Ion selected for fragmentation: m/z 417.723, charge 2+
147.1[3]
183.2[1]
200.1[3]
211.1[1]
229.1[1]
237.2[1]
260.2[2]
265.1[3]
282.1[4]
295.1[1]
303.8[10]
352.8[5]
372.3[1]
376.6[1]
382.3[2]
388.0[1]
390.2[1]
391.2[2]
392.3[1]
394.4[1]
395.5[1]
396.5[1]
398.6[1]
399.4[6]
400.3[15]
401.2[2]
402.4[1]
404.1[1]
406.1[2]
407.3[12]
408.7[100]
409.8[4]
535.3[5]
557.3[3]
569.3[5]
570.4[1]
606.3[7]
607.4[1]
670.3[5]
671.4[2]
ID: EVAQM(+15.99)IK, 0.99
Mods: oxidation on M5
Chemical formula: C35H63N9O12S
Theoretical neutral mass: 833.4317 Da
Intensity explained: 75%
Bond coverage: 5 of 6
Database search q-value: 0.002
Labelled peaks: 147.1 y1 | 260.2 y2 | 407.3 y3 | 535.3 y4 | 606.3 y5 | 303.8 y5^2 | 282.1 b3-H2O | 557.3 b5-H2O | 670.3 b6-H2O | 400.3 a4 | 408.7 precursor-H2O^2 | 607.4 y5 iso1

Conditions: The sample was prepared from Clostridioides difficile 050-P50-2011. Peptides were produced with trypsin as the protease. MS instrument: LTQ Orbitrap Elite | fragmentation: CID. Fragment tolerance: 0.5 m/z.